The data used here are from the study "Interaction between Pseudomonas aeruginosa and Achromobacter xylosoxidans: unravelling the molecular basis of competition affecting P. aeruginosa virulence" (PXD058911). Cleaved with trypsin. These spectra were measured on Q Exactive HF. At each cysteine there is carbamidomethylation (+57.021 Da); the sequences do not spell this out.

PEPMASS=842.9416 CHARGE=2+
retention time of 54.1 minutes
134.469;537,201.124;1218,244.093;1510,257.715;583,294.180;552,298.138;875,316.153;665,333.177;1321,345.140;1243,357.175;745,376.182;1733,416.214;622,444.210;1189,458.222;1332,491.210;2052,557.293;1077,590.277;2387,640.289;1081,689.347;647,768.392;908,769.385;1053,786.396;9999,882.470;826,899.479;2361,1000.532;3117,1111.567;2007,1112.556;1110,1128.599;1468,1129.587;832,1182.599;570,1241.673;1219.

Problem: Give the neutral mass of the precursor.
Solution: Taking the proton mass 1.00728 off the m/z and then multiplying by 2 gives 1683.869 Da.

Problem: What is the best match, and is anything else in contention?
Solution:
1. VTDQLQTLPVVDNDK	0.99

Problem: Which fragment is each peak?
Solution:
201.124 → b(2)
244.093 → internal DQ
298.138 → b(3)-H2O
316.153 → b(3)
345.140 → internal TDQ
357.175 → internal DQL
376.182 → y(3)
416.214 → a(4)
444.210 → b(4)
458.222 → internal TDQL
491.210 → y(4)
557.293 → b(5)
590.277 → y(5)
640.289 → internal PVVDND
689.347 → y(6)
768.392 → b(7)-H2O
786.396 → b(7)
899.479 → b(8)
1000.532 → y(9)
1111.567 → y(10)-NH3
1128.599 → y(10)
1241.673 → y(11)

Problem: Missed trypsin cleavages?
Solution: It has none.

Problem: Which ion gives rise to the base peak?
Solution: It is b(7) at m/z 786.396: the first 7 residues (VTDQLQT), charge 1+.

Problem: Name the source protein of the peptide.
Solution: Negative regulator of flagellin synthesis (flgM, G3XCL4, Pseudomonas aeruginosa), residues 62 to 76.